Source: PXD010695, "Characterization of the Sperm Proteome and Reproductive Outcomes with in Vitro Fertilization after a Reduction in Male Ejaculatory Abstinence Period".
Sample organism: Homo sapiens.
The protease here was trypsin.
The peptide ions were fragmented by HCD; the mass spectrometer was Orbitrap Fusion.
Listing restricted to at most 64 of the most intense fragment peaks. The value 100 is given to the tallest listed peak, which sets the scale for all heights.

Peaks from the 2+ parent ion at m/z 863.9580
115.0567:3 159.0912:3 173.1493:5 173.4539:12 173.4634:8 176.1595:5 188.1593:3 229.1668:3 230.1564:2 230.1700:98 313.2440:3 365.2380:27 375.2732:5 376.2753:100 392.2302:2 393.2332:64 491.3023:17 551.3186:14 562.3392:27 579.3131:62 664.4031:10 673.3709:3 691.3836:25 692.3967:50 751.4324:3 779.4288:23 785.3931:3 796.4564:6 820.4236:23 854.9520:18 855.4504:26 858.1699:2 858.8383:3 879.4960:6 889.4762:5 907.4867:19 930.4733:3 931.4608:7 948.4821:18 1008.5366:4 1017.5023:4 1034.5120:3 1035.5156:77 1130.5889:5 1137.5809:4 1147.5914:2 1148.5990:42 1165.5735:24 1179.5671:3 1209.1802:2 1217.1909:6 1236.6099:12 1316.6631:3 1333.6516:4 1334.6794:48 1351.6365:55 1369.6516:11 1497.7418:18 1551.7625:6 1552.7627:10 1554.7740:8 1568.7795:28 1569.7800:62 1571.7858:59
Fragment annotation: y1 +K[+229.1629] = 376.2753; y2 +D = 491.3023; y3 +A = 562.3392; y4 +E = 691.3836; y5 +E = 820.4236; y6 +Q = 948.4821; y7 +S = 1035.5156; y8 +L = 1148.5990; y9 +W = 1334.6794; b1 +[+229.1629]-Y = 393.2332; b2 +W = 579.3131; b3 +L = 692.3967; b4 +S = 779.4288; b5 +Q = 907.4867; b7 +EE = 1165.5735; b8 +A = 1236.6099; b9 +D = 1351.6365; y4-H2O = 673.3709; y6-H2O = 930.4733; y6-NH3 = 931.4608; y7-H2O = 1017.5023; y8-H2O = 1130.5889; y9-H2O = 1316.6631; b5-H2O = 889.4762; a1 = 365.2380; a2 = 551.3186; a3 = 664.4031; a4 = 751.4324; a5 = 879.4960; a7 = 1137.5809; precursor-H2O++ = 854.9520; precursor-NH3++ = 855.4504; immonium W = 159.0912; intact tag = 230.1700
Hits:
#1 [+229.1629]-YWLSQEEADK[+229.1629] (0.99)
PTMs: a TMT 6/10/11-plex tag on the N-terminus and a TMT 6/10/11-plex tag on K10; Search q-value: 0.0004; Residues whose order the peaks leave open: none